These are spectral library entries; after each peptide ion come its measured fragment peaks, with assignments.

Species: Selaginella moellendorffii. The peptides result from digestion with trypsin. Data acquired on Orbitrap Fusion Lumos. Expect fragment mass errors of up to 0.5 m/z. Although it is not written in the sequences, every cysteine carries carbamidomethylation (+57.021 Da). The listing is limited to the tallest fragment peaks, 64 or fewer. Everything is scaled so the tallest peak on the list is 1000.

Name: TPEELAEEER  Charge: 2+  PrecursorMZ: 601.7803
	(304.27 66) [y2]
	(328.33 46) [b3]
	(433.39 108) [y3]
	(439.37 45) [b4-H2O]
	(457.26 177) [b4]
	(502.69 70)
	(506.31 45)
	(521.35 59)
	(525.55 98)
	(529.55 59)
	(533.47 64)
	(539.49 1000)
	(542.43 106) [a5 or y9-H2O++]
	(544.20 69)
	(551.51 639) [y9++]
	(552.89 187)
	(556.32 85)
	(558.50 97)
	(560.70 100)
	(562.44 287) [y4]
	(566.58 69)
	(570.38 241) [b5]
	(571.64 72)
	(572.83 58)
	(574.24 90)
	(575.19 70)
	(577.10 48)
	(578.74 66)
	(579.66 142)
	(581.68 593)
	(583.47 276)
	(584.23 134)
	(585.12 83)
	(586.04 82)
	(587.23 86)
	(589.32 167)
	(590.42 220)
	(592.26 223)
	(593.12 641) [p-H2O++]
	(623.43 49) [b6-H2O]
	(627.36 48)
	(633.41 449) [y5]
	(634.37 145) [y5 isotope]
	(641.51 92) [b6]
	(645.53 50)
	(657.54 59)
	(667.93 47)
	(724.69 46)
	(743.27 47)
	(746.51 373) [y6]
	(747.59 131) [y6 isotope]
	(755.55 111)
	(792.03 167)
	(793.84 94)
	(808.79 535)
	(852.26 46)
	(857.71 57)
	(875.62 225) [y7]
	(876.57 68) [y7 isotope]
	(882.80 45)
	(899.66 101) [b8]
	(1004.70 235) [y8]
	(1005.60 58) [y8 isotope]
	(1028.70 50) [b9]
Est. probability: 99%

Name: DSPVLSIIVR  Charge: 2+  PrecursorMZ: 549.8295
	(175.17 14)
	(274.20 59) [y2]
	(381.28 50) [b4-H2O]
	(387.36 66) [y3]
	(388.39 16) [y3 isotope]
	(399.32 77) [b4]
	(428.38 27)
	(439.86 15)
	(449.04 1000) [y8++]
	(450.20 35)
	(460.92 15)
	(463.31 16)
	(493.55 16)
	(494.48 80) [b5-H2O]
	(495.49 24) [b5-H2O isotope]
	(497.38 20)
	(500.55 77) [y4]
	(501.54 19) [y4 isotope]
	(512.40 98) [b5]
	(513.33 44) [b5 isotope]
	(514.43 18)
	(519.39 16)
	(527.71 15)
	(528.70 24)
	(529.58 15)
	(531.56 35)
	(532.35 72)
	(533.28 20)
	(534.45 19)
	(536.46 28)
	(537.60 51)
	(538.77 83)
	(539.75 33)
	(541.00 371) [p-H2O++]
	(542.71 16)
	(581.45 35) [b6-H2O]
	(587.55 206) [y5]
	(588.50 61) [y5 isotope]
	(599.36 39) [b6]
	(600.33 15) [b6 isotope]
	(667.15 14)
	(671.82 23)
	(674.08 90)
	(675.09 22)
	(676.41 31)
	(694.30 78)
	(695.48 25)
	(700.66 165) [y6]
	(701.67 83) [y6 isotope]
	(712.65 31) [b7]
	(746.40 15)
	(779.66 21)
	(799.79 35) [y7]
	(800.95 15) [y7 isotope]
	(807.65 20)
	(808.75 19)
	(825.69 74) [b8]
	(826.68 36) [b8 isotope]
	(855.73 32)
	(856.71 16)
	(896.79 61) [y8]
	(897.81 37) [y8 isotope]
	(924.83 22) [b9]
	(925.77 17) [b9 isotope]
Est. probability: 99%

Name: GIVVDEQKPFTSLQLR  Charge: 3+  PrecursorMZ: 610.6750
	(270.31 71)
	(355.14 130)
	(369.34 73) [b4]
	(460.05 243)
	(463.64 66)
	(472.50 95)
	(481.43 170) [y8++]
	(496.84 72)
	(501.42 75)
	(502.58 59)
	(517.90 72)
	(518.99 58)
	(545.67 118) [y9++]
	(548.15 101)
	(552.76 83)
	(554.26 528) [y14+++]
	(557.75 96) [b10++]
	(571.07 86)
	(574.48 61)
	(579.16 69)
	(586.53 56)
	(588.63 80)
	(589.42 135)
	(590.16 61)
	(591.16 73)
	(592.51 217)
	(593.36 287)
	(594.81 65)
	(596.01 65)
	(597.60 155)
	(598.68 145)
	(599.54 70)
	(600.78 166)
	(601.61 436)
	(602.51 152)
	(647.25 70)
	(651.60 63)
	(674.20 95) [y11++]
	(707.88 89) [b13++]
	(718.60 76)
	(722.69 59)
	(724.84 74)
	(726.54 91)
	(731.71 903) [y12++]
	(732.51 325)
	(738.63 58)
	(747.72 82)
	(769.86 74)
	(771.13 70)
	(772.41 98)
	(773.29 55)
	(776.97 57)
	(780.34 99)
	(781.33 1000) [y13++]
	(782.24 138)
	(796.69 99)
	(808.71 58)
	(822.87 87)
	(830.85 790) [y14++]
	(831.66 98)
	(835.76 73)
	(842.88 64)
	(869.62 86) [b8]
	(870.73 56) [b8 isotope]
Est. probability: 98%

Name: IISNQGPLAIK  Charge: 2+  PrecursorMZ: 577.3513
	(199.22 52)
	(227.19 60) [b2]
	(294.32 105)
	(453.10 56)
	(464.50 102) [y9++]
	(503.63 52)
	(520.61 142)
	(521.44 64)
	(534.37 63)
	(537.00 65)
	(539.50 51) [b5-NH3]
	(542.45 79)
	(545.37 62)
	(547.17 77)
	(551.55 99)
	(554.78 53)
	(555.51 51)
	(556.41 154) [b5]
	(558.66 94)
	(559.61 401)
	(562.72 109)
	(564.59 111)
	(565.49 187)
	(566.41 66)
	(567.70 380)
	(568.60 1000) [p-H2O++]
	(569.54 110)
	(571.01 60)
	(598.54 84) [y6]
	(599.61 65)
	(605.67 56)
	(633.51 105)
	(634.62 56)
	(649.62 49)
	(656.55 71)
	(664.46 80)
	(679.72 62)
	(686.29 68)
	(692.12 66)
	(698.26 49)
	(703.53 91)
	(704.43 54)
	(705.90 58)
	(707.61 70)
	(712.26 58)
	(726.77 111) [y7]
	(772.67 75)
	(782.38 132)
	(841.64 56)
	(859.65 249)
	(860.61 133)
	(877.64 53) [b9-NH3]
	(894.61 53) [b9]
	(904.74 60)
	(911.67 290)
	(912.71 111)
	(913.60 80)
	(927.79 550) [y9]
	(928.73 244) [y9 isotope]
	(990.84 49) [b10-NH3]
	(1007.74 55) [b10]
	(1024.80 263)
	(1025.75 124)
	(1026.76 76)
Est. probability: 95%

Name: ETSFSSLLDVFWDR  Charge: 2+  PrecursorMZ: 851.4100
	(447.37 122) [b4-H2O]
	(476.28 320) [y3]
	(534.32 178) [b5-H2O]
	(603.41 74)
	(623.42 987) [y4]
	(624.35 256) [y4 isotope]
	(640.48 65)
	(672.05 85)
	(675.26 72)
	(716.42 312)
	(722.55 291) [y5]
	(723.65 85) [y5 isotope]
	(727.66 65) [y12-H2O++]
	(734.48 154) [b7-H2O]
	(736.57 270) [y12++]
	(746.28 68)
	(752.55 137) [b7]
	(781.42 66)
	(784.20 66)
	(794.87 65)
	(808.99 67)
	(811.30 68)
	(812.94 67)
	(814.25 91)
	(815.71 101)
	(824.89 117)
	(827.43 102)
	(828.71 94)
	(829.66 153)
	(830.84 212)
	(832.82 203)
	(833.75 574)
	(834.74 127)
	(837.54 1000) [y6]
	(838.59 472) [y6 isotope]
	(839.32 80)
	(840.01 86)
	(840.83 70)
	(841.96 170)
	(882.43 144)
	(910.63 64)
	(911.39 111)
	(950.64 888) [y7]
	(951.67 316) [y7 isotope]
	(962.65 133) [b9-H2O]
	(963.60 91) [b9-H2O isotope]
	(966.60 76)
	(980.71 109) [b9]
	(1043.63 93)
	(1061.72 380) [b10-H2O]
	(1062.76 103) [b10-H2O isotope]
	(1063.74 314) [y8]
	(1064.77 89) [y8 isotope]
	(1071.41 97)
	(1079.60 216) [b10]
	(1080.67 108) [b10 isotope]
	(1150.79 581) [y9]
	(1151.96 155) [y9 isotope]
	(1208.97 118)
	(1226.83 128) [b11]
	(1237.95 290)
	(1238.88 87)
	(1384.99 65)
	(1473.00 66)
Est. probability: 99%